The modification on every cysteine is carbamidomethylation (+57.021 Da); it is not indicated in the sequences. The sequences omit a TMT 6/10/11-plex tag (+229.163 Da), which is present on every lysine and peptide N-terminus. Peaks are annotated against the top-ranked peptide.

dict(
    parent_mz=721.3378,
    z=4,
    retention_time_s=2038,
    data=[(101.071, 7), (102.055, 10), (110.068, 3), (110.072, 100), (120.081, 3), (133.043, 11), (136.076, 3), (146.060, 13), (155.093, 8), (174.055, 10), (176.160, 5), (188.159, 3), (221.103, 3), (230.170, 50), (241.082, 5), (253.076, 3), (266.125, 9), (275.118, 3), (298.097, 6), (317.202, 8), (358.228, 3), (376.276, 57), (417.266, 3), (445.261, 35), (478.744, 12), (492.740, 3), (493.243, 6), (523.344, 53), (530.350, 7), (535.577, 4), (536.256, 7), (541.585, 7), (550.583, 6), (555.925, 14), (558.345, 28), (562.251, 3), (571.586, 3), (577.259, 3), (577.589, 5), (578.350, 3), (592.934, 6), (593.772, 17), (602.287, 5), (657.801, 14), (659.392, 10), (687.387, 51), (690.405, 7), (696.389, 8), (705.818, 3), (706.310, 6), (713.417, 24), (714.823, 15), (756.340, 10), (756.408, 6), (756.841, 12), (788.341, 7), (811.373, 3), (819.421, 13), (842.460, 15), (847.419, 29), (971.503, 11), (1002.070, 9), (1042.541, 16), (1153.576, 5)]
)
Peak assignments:
101.07	imm. Q
102.06	imm. E
110.07	imm. H
120.08	imm. F
133.04	imm. C(cam)
230.17	tag ion
266.13	HQ internal
298.10	CH internal
317.20	b1
376.28	y1
417.27	a2
445.26	b2
492.74	b6 2+
523.34	y2
530.35	a3
536.26	b7 2+
558.35	b3
571.59	b12 3+
593.77	b8 2+
657.80	b9 2+
659.39	a4
687.39	b4
696.39	y3-NH3
705.82	b10-H2O 2+
706.31	b10-NH3 2+
713.42	y3
714.82	b10 2+
788.34	b11 2+
819.42	a5
842.46	y4
847.42	b5
971.50	y5
1042.54	y6
1153.58	y7-NH3
Hits:
- SQLECHSDQNM(ox)HQAEEW(kyn)FK, probability 0.90
Modifications: oxidation on M11 and oxidation to kynurenine on W17 | Formula: C116[13C]8H186N32[15N]2O41S2 | Calculated mass: 2881.3165 Da | Mass error: +1.9 ppm | Cleavages seen: 18 of 18 | Protein: Neurofilament medium polypeptide (Nefm, P08553) | Position in protein: 273-291 | Species: Mus musculus

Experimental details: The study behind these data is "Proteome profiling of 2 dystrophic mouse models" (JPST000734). Species: Mus musculus. The sample: strain: C57BL/6 background; material: tibialis anterior muscle; health: mixed: healthy and Duchenne muscular dystrophy models; multiplexed genotypes: wild type, mdx, mdx52 (3 mice each); fraction: IEF fraction 69. Digestion was done with trypsin. Fragmentation by HCD; spectra measured on Q Exactive.